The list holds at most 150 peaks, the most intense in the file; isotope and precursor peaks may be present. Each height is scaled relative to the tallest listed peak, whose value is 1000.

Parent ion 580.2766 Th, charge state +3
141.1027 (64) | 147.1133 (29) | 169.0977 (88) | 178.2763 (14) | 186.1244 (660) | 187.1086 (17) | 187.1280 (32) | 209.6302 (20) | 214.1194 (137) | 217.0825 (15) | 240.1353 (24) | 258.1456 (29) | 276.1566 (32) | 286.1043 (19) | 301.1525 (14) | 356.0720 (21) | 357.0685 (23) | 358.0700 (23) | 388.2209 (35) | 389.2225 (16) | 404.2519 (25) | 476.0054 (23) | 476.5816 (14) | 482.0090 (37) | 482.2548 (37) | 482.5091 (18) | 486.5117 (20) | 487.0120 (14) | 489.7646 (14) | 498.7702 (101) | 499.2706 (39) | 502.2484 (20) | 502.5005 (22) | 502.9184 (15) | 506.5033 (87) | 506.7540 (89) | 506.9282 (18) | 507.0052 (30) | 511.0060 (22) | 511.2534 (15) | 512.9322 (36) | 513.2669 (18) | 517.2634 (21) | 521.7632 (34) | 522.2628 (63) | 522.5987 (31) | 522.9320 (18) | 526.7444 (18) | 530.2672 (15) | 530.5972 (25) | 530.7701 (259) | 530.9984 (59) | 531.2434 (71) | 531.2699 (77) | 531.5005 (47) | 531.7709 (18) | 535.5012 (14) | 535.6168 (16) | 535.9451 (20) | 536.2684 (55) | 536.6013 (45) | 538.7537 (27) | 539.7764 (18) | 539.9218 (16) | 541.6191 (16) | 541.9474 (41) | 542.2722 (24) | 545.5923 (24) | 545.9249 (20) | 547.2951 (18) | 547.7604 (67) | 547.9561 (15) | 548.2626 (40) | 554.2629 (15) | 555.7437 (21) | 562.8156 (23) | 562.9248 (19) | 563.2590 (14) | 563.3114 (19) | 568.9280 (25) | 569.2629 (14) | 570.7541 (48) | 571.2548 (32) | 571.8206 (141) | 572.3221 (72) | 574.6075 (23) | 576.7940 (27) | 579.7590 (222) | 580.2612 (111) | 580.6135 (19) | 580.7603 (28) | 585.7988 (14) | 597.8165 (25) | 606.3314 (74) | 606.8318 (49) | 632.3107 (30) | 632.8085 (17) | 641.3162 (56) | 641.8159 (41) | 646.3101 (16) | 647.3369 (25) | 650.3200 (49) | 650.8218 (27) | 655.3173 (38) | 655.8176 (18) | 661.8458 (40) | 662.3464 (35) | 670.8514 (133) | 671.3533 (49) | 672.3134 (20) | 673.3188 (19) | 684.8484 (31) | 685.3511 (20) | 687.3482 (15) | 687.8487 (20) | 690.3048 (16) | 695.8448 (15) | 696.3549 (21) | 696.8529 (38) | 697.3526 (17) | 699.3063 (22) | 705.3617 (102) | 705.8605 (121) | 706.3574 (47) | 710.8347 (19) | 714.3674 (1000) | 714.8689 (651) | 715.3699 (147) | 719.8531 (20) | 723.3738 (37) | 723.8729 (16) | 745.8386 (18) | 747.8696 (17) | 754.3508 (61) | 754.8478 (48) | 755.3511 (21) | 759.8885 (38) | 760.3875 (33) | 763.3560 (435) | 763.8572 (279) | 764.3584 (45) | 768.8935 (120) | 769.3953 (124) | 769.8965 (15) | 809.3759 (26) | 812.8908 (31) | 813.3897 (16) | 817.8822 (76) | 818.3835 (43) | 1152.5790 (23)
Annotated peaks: y12-98^2 at 714.3674, a2 at 186.1244, y12-98^2+i at 714.8689, y12^2 at 763.3560, y12^2+i at 763.8572, y12-98^2+2i at 715.3699, y9^2 at 571.8206, b2 at 214.1194, y11-98^2 at 670.8514, VS-18 internal at 169.0977, y10-98^2 at 606.3314, y9^2+i at 572.3221, y12-18^2 at 754.3508, y10-98^2+i at 606.8318, y11-98^2+i at 671.3533, y12-18^2+i at 754.8478, y12^2+2i at 764.3584, y10^2 at 655.3173, y6^2 at 388.2209, a2+i at 187.1280, y2 at 276.1566, y13^2 at 812.8908, y1 at 147.1133, y2-18 at 258.1456, y5 at 647.3369, y3 at 404.2519, y9-18^2 at 562.8156, prec-17^3 at 574.6075, y12-18^2+2i at 755.3511, y9-18^2+i at 563.3114, y11-18^2 at 710.8347, y10^2+i at 655.8176, b13-98^2 at 747.8696, VS internal at 187.1086, y13^2+i at 813.3897, y10-18^2 at 646.3101, SE internal at 217.0825, b3 at 301.1525
Best hit: NVSES(+79.97)PNRKNEKEK - 99%
Molecular formula: C67H116N23O29P | Monoisotopic mass: 1737.8047 Da | Bonds covered: 10 of 13

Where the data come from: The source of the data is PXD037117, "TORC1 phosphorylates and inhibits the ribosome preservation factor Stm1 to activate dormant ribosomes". Species listed for the study: Saccharomyces cerevisiae and Homo sapiens. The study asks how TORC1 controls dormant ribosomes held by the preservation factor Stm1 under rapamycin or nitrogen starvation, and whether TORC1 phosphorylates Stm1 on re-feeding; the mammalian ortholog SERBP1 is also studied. Recorded for this sample: extract: phosphopeptides (Fe(III)-IMAC enrichment). Source instrument: Orbitrap Fusion Lumos.